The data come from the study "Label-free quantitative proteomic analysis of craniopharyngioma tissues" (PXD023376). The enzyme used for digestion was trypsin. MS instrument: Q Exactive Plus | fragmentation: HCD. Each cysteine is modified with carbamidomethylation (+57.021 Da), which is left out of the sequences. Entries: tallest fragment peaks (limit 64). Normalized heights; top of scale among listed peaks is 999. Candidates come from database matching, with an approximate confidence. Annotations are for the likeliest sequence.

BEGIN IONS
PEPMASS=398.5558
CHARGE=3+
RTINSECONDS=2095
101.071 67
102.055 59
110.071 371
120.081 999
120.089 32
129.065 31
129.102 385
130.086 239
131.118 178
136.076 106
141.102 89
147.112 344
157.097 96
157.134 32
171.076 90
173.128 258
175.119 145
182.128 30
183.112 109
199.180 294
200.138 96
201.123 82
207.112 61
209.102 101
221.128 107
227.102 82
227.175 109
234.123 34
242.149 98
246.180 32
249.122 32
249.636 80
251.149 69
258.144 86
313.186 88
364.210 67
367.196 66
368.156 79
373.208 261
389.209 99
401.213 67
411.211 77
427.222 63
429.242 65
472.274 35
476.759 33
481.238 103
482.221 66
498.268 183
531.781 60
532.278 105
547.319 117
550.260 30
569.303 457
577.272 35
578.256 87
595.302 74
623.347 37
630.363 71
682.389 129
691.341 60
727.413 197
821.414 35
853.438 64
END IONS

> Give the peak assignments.
147.112: y1 +K, 373.208: y3 +PE, 623.347: y5 +HL, 853.438: y7 +TE, 427.222: y7^2, 476.759: y8^2 +V, 242.149: b2 +LQ, 129.102: y1-H2O, 130.086: y1-NH3, 258.144: y2-H2O, 531.781: y9-H2O^2, 532.278: y9-NH3^2, 691.341: b6-NH3, 368.156: TEH internal, 481.238: TEHL internal, 101.071: Imm-Q, 102.055: Imm-E, 110.071: Imm-H

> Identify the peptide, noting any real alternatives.
- LQVTEHLPEK 0.99

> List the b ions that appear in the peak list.
b2.

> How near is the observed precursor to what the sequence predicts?
Compared with the calculated m/z (398.5557), the error amounts to +0.3 ppm.